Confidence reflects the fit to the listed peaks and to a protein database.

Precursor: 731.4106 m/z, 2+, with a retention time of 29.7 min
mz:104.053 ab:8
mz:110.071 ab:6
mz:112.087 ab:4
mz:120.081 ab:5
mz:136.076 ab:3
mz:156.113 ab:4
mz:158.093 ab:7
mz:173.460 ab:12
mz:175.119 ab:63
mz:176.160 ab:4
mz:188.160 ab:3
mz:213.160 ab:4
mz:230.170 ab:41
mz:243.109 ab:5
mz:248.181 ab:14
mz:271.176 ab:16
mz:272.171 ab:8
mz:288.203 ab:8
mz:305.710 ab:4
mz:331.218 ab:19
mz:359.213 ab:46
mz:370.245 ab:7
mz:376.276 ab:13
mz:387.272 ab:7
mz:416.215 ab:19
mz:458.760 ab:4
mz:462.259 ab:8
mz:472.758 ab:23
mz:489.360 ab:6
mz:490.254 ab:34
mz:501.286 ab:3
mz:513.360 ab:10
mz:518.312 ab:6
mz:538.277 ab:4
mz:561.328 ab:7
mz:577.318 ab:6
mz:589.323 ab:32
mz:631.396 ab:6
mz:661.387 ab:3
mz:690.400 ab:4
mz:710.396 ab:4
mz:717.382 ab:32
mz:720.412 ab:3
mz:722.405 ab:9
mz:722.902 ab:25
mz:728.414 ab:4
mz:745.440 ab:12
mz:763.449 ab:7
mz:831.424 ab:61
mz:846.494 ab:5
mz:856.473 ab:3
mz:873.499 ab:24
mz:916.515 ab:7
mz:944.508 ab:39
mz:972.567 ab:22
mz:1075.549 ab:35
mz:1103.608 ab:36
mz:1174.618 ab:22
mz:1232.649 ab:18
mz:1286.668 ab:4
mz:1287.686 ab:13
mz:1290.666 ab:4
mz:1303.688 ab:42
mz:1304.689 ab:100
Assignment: [TMT6plex]-EMVQNLMVLR, very high
Mods: a TMT 6/10/11-plex tag on the N-terminus; Calculated monoisotopic mass: 1460.8046 Da; Intensity explained: 65%; Bonds covered: 9 of 9; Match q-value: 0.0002; From protein: Glucose-6-phosphate 1-dehydrogenase (G6PD, P11413); Position in protein: 206-215; Species: Homo sapiens; Measured neutral mass: 1460.807 Da
Peaks accounted for: 175.12 -> y_1, 288.20 -> y_2, 387.27 -> y_3, 518.31 -> y_4, 631.40 -> y_5, 745.44 -> y_6, 873.50 -> y_7, 972.57 -> y_8, 1103.61 -> y_9, 359.21 -> b_1, 490.25 -> b_2, 589.32 -> b_3, 717.38 -> b_4, 831.42 -> b_5, 944.51 -> b_6, 1075.55 -> b_7, 1174.62 -> b_8, 158.09 -> y_1-NH3, 271.18 -> y_2-NH3, 370.25 -> y_3-NH3, 501.29 -> y_4-NH3, 728.41 -> y_6-NH3, 856.47 -> y_7-NH3, 331.22 -> a_1, 462.26 -> a_2, 561.33 -> a_3, 916.52 -> a_6, 722.41 -> prec-H2O^2+, 722.90 -> prec-NH3^2+, 213.16 -> internal VL, 243.11 -> internal QN, 104.05 -> immonium M, 112.09 -> immonium R-NH3, 230.17 -> whole tag

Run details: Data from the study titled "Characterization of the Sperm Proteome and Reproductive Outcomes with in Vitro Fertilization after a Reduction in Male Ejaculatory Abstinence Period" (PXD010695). Organism: Homo sapiens. Conditions of this sample: material: sperm from semen; clinical group: normal. The protease used was trypsin. The measurements used Orbitrap Fusion as the mass spectrometer and HCD for fragmentation.